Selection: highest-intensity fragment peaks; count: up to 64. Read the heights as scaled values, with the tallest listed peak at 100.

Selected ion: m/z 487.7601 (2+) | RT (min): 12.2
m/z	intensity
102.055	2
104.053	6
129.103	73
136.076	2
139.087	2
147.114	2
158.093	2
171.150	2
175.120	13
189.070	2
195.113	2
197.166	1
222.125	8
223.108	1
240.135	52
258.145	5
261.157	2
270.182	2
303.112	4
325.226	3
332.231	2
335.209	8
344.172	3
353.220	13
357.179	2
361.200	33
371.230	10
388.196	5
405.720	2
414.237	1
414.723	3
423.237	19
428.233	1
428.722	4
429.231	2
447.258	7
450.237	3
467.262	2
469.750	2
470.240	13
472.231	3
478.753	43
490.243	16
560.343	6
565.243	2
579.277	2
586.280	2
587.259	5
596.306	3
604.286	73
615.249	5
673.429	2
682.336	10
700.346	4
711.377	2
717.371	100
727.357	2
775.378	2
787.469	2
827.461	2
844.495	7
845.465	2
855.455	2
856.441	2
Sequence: EKINEWR (confidence 0.99)
Molecular formula: C43H67N13O13
Theoretical neutral mass: 973.4981 Da
Share of listed intensity explained: 67%
Bonds covered: 6 of 6
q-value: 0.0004
Protein: Glyceraldehyde-3-phosphate dehydrogenase (gap-2, Q72A53)
Protein positions: 77-83
Species: Nitratidesulfovibrio vulgaris
Order not shown by the fragments: none
Fragment matches: 717.371 y5, 604.286 y4, 240.135 b2-18, 478.753 precursor-18^2, 361.200 y2, 423.237 y6^2, 490.243 y3, 175.120 y1, 353.220 b3-18, 371.230 b3, 587.259 y4-17, 258.145 b2, 700.346 y5-17, 344.172 y2-17, 414.723 y6-17^2, 596.306 b5-18, 472.231 y3-18, 102.055 a1, 845.465 y6, 158.093 y1-17, 467.262 b4-18, 357.179 int. INE, 586.280 y4-18, 827.461 y6-18

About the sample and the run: Species listed for the study: Nitratidesulfovibrio vulgaris str. Hildenborough and Methanococcus maripaludis S2. The sample: material: whole cells; medium: CCMA medium, anaerobic, 37 °C; time: stationary phase. Digestion protease: trypsin. Mass spectrometer: Orbitrap Exploris 480. Fragmentation method: HCD.